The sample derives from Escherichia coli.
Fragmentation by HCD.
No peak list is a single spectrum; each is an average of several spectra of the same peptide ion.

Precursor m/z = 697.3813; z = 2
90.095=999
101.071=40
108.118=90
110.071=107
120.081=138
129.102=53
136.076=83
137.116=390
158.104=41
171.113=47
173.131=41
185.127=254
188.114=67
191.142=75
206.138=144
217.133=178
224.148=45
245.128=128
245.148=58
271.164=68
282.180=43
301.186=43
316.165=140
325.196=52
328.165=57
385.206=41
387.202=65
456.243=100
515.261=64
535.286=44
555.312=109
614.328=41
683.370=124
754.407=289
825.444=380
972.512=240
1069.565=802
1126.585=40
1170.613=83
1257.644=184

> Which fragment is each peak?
{"imm Q": 101.071, "imm F": 120.081, "int VA": 171.113, "y1": 185.127, "b2-H2O": 206.138, "int PF-CO": 217.133, "b2": 224.148, "int PF": 245.128, "int PFA": 316.165, "b3": 325.196, "y3": 385.206, "int PFAA": 387.202, "y4": 456.243, "int PFAAQ": 515.261, "y10++": 535.286, "y5": 555.312, "int PFAAQV": 614.328, "y6": 683.370, "y7": 754.407, "y8": 825.444, "y9": 972.512, "y10": 1069.565, "y11": 1170.613, "y12": 1257.644}

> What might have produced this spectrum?
K[Label:13C(6)15N(2)]STPFAAQVAAER[Label:13C(6)15N(4)] [almost certain]

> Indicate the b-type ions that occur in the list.
b2 and b3.

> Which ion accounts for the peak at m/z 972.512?
At m/z 972.512: y9, corresponding to the last 9 residues (FAAQVAAER), charge 1+.

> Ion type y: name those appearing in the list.
y1, y3, y4, y5, y6, y7, y8, y9, y10, y11 and y12.

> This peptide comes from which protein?
Small ribosomal subunit protein uS11 (rpsK, P0A7R9), residues 57 to 69.